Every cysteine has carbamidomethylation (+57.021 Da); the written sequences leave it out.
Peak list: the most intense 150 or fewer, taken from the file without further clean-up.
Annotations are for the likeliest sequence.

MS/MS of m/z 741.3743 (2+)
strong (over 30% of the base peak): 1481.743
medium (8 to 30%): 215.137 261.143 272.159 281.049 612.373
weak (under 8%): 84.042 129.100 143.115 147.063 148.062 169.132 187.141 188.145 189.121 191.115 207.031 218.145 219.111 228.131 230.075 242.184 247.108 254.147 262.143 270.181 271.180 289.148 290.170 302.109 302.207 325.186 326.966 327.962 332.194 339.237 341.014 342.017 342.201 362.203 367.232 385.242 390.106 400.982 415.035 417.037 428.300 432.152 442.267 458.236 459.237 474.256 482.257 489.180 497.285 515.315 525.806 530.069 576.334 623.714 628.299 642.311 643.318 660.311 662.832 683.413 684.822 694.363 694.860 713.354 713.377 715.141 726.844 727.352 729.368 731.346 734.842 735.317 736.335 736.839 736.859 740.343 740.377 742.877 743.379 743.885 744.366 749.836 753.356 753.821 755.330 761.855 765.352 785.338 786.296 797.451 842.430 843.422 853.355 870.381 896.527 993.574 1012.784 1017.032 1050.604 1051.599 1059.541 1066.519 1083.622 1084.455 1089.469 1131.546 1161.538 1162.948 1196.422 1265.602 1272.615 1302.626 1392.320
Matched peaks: 515.32 = y5, 612.37 = y6 +P, 683.41 = y7 +A, 797.45 = y8 +N, 896.53 = y9 +V, 993.57 = y10 +P, 497.29 = y10²⁺, 1050.60 = y11 +G, 525.81 = y11²⁺, 432.15 = b4, 489.18 = b5 +G, 870.38 = b9, 853.36 = b9-NH3, 1481.74 = p, 1051.60 = y11 isotope
Peptide candidates:
1. GDVCGPVNAPPTVAK: high
Modified residues: only the fixed ones | Elemental formula: C63H104N18O21S | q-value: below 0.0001 | Precursor neutral mass: 1480.734 Da | Residues whose order the peaks leave open: G1-C4, P11-K15

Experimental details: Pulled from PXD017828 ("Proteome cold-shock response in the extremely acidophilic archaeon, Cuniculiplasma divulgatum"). Sample origin: Cuniculiplasma divulgatum. Sample details: strain: S5 (JCM 30642T); material: cells; medium: modified DSMZ medium 88. enzyme=trypsin.